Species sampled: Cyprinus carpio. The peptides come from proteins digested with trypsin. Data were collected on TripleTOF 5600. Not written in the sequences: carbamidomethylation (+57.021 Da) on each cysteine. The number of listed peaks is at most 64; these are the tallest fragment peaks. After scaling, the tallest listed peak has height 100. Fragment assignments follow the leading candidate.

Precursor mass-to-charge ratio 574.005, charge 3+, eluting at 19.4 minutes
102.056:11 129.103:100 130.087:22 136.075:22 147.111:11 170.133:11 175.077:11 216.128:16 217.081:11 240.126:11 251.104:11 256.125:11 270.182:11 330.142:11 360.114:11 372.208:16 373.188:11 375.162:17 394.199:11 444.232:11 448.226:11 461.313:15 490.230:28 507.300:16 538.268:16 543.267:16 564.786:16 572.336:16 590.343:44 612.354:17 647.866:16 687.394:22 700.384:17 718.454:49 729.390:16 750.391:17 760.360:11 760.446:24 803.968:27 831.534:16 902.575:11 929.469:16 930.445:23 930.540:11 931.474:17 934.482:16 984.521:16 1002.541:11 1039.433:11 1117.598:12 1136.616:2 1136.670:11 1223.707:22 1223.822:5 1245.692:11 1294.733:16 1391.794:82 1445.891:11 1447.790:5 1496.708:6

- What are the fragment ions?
  y1-H2O	129.10
y13	1391.79
y6	718.45
y5	590.34
int(PASYA)	490.23
y15^2	803.97
y14^2	760.45
Imm-Y	136.08
y13-H2O^2	687.39
y1-NH3	130.09
y11	1223.71
y11^2	612.35
y7	831.53
y14^3	507.30
y5-H2O	572.34
y12^2	647.87
b7-H2O	729.39
y12	1294.73
y4	461.31
y8	902.58
Imm-E	102.06
y1	147.11
int(ES)	217.08
int(SY)	251.10
y10	1136.67

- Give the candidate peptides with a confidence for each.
  LSKPASYAAIKESVKK - high